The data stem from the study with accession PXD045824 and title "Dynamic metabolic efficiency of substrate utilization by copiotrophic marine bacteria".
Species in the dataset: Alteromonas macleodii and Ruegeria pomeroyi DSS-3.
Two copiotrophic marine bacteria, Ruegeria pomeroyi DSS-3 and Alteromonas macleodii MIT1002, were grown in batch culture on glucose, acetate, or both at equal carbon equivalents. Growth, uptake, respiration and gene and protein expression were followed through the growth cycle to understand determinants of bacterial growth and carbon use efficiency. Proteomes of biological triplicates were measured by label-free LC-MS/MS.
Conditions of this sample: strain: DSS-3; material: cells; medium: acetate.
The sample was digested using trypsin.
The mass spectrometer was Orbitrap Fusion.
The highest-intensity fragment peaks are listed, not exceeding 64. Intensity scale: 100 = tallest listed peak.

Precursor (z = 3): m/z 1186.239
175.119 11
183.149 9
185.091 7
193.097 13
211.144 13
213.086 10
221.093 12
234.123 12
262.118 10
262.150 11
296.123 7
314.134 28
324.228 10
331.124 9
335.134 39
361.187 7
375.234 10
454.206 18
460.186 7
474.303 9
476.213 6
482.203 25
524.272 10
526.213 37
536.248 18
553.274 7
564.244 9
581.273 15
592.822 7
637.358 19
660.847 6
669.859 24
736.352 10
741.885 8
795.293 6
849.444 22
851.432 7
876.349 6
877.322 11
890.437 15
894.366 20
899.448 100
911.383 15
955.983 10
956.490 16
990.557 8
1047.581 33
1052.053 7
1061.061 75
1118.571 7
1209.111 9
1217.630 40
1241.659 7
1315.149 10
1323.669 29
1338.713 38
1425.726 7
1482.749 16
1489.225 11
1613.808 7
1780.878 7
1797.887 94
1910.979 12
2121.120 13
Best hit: GYNFVDNTPDPTDPLLPSMGSPGHGTGTASVVISR
Confidence: almost certain, 99%
Modified residues: none; Elemental formula: C154H238N42O53S; Calculated monoisotopic mass: 3555.6940 Da; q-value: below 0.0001; Protein's organism: Ruegeria pomeroyi; Neutral mass: 3555.695 Da
Fragment ions:
175.119 11 y1
183.149 9 internal-PL-CO
185.091 7 internal-PS
193.097 13 a2
211.144 13 internal-PL
213.086 10 internal-PD
221.093 12 b2
234.123 12 internal-NF-CO
262.118 10 internal-NF
262.150 11 y2
296.123 7 internal-TPD-H2O
314.134 28 internal-TPD
324.228 10 internal-PLL
331.124 9 internal-DNT
335.134 39 b3
361.187 7 internal-NFV
375.234 10 y3
454.206 18 a4
460.186 7 internal-PSMGS
474.303 9 y4
476.213 6 internal-NFVD
482.203 25 b4
524.272 10 internal-PTDPL
526.213 37 internal-PDPTD
536.248 18 ?
553.274 7 a5
564.244 9 b5-NH3
581.273 15 b5
592.822 7 y12++
637.358 19 internal-PTDPLL
660.847 6 y14-H2O++
669.859 24 y14++
736.352 10 ?
741.885 8 y16++
795.293 6 ?
849.444 22 ?
851.432 7 ?
876.349 6 ?
877.322 11 ?
890.437 15 y19-H2O++
894.366 20 b8-NH3
899.448 100 y19++
911.383 15 b8
955.983 10 y20++
956.490 16 y20++ M+1
990.557 8 y10
1047.581 33 y11
1052.053 7 y22-H2O++
1061.061 75 y22++
1118.571 7 y23++
1209.111 9 y25-NH3++
1217.630 40 y25++
1241.659 7 y13
1315.149 10 y27-NH3++
1323.669 29 y27++
1338.713 38 y14
1425.726 7 y15
1482.749 16 y16
1489.225 11 ?
1613.808 7 y17
1780.878 7 y19-NH3
1797.887 94 y19
1910.979 12 y20
2121.120 13 y22